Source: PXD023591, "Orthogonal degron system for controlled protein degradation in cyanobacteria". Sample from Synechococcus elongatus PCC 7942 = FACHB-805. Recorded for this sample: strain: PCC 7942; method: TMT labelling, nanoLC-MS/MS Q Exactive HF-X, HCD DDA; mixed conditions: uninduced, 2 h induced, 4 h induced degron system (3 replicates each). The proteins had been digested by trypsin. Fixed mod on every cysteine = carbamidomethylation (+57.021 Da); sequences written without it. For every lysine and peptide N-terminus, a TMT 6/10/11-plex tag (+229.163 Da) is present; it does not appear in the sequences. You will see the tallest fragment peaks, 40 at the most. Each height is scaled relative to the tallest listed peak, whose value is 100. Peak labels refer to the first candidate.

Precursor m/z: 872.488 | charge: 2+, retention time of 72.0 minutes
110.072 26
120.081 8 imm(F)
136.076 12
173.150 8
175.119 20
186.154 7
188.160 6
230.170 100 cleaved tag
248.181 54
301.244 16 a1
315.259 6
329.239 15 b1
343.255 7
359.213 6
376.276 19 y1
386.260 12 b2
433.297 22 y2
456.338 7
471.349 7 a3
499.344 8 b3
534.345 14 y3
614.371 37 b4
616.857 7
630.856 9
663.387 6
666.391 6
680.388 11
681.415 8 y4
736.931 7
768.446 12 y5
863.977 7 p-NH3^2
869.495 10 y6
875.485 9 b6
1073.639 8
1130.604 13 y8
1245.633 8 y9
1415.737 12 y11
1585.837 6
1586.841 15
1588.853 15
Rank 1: VGLDFNTSFTGK
ID confidence: 99%
Alternative assignments: n/a
Modifications: only the fixed ones; Elemental formula: C74[13C]8H128N16[15N]2O23; Theoretical neutral mass: 1742.9609 Da; Bonds covered: 10 of 11; Residues whose order the peaks leave open: F5-N6